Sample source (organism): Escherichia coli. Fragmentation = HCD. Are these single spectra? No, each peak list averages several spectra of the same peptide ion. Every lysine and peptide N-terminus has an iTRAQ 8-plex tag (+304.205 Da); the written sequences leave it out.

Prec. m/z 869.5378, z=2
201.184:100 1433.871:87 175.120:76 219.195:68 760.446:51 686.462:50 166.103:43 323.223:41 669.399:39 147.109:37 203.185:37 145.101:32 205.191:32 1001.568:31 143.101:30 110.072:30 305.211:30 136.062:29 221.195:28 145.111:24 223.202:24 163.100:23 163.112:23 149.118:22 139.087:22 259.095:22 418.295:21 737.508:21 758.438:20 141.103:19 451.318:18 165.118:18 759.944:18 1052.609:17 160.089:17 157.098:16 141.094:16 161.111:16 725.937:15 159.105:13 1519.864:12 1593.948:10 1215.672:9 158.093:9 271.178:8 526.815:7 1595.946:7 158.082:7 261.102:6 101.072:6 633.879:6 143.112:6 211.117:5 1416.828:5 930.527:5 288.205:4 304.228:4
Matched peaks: y1+ = 175.120, y2+ = 288.205, y6+ = 686.462, y8+ = 930.527, y9+ = 1001.568, b1+ = 737.508, b4+ = 1052.609, b6++ = 633.879, b7++ = 669.399, b8++ = 725.937, y1-NH3+ = 158.093, y2-NH3+ = 271.178, b8-NH3+ = 1433.871, tag ion = 305.211
Call: KAEDTLALLR
Confidence in the match: firm, 99%
Chemical formula: C63[13C]14H136N20[15N]2O22
Calculated mass: 1737.0610 Da
Backbone bonds with an ion: 7 of 9
Species: Escherichia coli
Order not shown by the fragments: E3-D4, T5-L6